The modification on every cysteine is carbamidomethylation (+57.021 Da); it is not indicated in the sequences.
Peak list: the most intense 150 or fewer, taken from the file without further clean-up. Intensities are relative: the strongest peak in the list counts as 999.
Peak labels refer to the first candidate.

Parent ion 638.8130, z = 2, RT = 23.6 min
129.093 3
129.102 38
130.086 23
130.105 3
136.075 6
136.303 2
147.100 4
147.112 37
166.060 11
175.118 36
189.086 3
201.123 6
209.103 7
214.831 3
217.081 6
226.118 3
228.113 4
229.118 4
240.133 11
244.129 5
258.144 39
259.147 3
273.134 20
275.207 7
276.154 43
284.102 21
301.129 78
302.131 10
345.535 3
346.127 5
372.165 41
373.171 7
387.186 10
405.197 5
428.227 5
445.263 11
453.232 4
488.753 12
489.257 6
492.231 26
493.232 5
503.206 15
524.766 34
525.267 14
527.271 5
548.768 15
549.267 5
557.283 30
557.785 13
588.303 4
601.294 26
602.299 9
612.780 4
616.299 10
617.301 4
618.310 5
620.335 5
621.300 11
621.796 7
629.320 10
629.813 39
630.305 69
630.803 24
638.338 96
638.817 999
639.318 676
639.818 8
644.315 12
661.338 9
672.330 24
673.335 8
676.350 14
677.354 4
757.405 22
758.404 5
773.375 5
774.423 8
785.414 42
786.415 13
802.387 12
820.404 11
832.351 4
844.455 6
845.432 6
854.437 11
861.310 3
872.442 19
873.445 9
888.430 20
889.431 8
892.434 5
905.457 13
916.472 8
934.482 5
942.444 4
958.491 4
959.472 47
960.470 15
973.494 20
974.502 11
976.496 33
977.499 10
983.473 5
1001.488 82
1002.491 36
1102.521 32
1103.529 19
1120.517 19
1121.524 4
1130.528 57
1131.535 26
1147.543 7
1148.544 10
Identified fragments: 175.118: y1 +R; 445.263: y3 +NR; 661.338: y5 +SE; 774.423: y6 +I; 905.457: y7 +M; 453.232: y7++; 976.496: y8 +A; 488.753: y8++; 557.283: y9++ +H; 301.129: b2 +YH; 372.165: b3 +A; 503.206: b4 +M; 616.299: b5 +I; 832.351: b7 +SE; 1102.521: b9 +NR; 428.227: y3-NH3; 644.315: y5-NH3; 757.405: y6-NH3; 888.430: y7-NH3; 958.491: y8-H2O; 959.472: y8-NH3; 548.768: y9-NH3++; 273.134: a2; 629.813: parent-H2O++; 630.305: parent-NH3++; 638.817: parent++; 189.086: int. SE-CO; 201.123: int. IS; 209.103: int. HA; 217.081: int. SE; 136.075: Imm-Y; 302.131: b2 isotope; 373.171: b3 isotope; 489.257: y8++ isotope; 549.267: y9-NH3++ isotope; 557.785: y9++ isotope; 617.301: b5 isotope; 630.803: parent-NH3++ isotope; 639.318: parent++ isotope; 639.818: parent++ 2nd isotope; 758.404: y6-NH3 isotope; 889.431: y7-NH3 isotope; 960.470: y8-NH3 isotope; 977.499: y8 isotope; 1103.529: b9 isotope
Match: YHAMISENRR, 99%
Modified residues: none
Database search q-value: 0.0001
Protein match: Coiled-coil domain-containing protein 127 (CCDC127, Q96BQ5)
Residues: 74-83
Order not shown by the fragments: S6-E7, N8-R9
Further peaks fit a co-eluting peptide: IDRTDAISEEK (2+), giving 147.112: y1; 229.118: b2; 276.154: y2; 405.197: y3; 492.231: y4; 601.294: b5; 672.330: b6; 676.350: y6; 785.414: b7; 872.442: b8; 1001.488: b9; 1130.528: b10

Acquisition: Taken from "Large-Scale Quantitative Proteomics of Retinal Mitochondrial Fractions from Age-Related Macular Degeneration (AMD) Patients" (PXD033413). This sample is of Homo sapiens origin. The sample: material: retinal pigment epithelium, organelle-enriched fraction; clinical group: no AMD (Minnesota Grading System stage 1). The digestion used trypsin. The peptides were measured on Orbitrap Fusion Lumos.